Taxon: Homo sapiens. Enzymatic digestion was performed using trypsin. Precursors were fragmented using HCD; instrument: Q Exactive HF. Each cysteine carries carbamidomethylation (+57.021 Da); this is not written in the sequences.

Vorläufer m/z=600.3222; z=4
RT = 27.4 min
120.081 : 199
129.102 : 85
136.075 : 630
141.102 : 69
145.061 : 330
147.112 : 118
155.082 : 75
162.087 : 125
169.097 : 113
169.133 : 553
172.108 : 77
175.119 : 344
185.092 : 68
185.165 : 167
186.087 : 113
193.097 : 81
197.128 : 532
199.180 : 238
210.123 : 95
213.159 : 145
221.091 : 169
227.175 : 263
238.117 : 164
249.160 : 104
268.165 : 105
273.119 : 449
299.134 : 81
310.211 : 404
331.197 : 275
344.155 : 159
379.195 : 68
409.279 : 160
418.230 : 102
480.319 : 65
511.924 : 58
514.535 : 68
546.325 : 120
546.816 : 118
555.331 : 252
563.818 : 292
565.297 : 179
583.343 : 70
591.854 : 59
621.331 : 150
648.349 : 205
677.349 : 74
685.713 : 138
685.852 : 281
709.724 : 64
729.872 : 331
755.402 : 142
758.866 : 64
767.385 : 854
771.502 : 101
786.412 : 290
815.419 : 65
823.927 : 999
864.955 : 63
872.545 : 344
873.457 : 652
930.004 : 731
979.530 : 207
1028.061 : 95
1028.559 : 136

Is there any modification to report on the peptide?
The answer is no.

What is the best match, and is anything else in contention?
SGQAPVLVIYEDSKRPSGIPER
Assignment confidence: very strong
Could also be: -

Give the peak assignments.
136.075: immonium Y
141.102: internal AP-CO
145.061: b2
169.097: internal AP
169.133: internal PV-CO
175.119: y1
185.092: internal PS
185.165: internal VL-CO
186.087: internal GQ
197.128: internal PV
213.159: internal VL
268.165: internal APV
273.119: b3
310.211: internal PVL
344.155: b4
409.279: internal PVLV
511.924: y13+++
563.818: y10++
621.331: y11++
685.713: y18+++
685.852: y12++
755.402: y7
758.866: y13-NH3++
767.385: y13++
815.419: y14-NH3++
823.927: y14++
864.955: y15-NH3++
873.457: y15++
930.004: y16++
979.530: y17++
1028.061: y18++
1028.559: y18++ M+1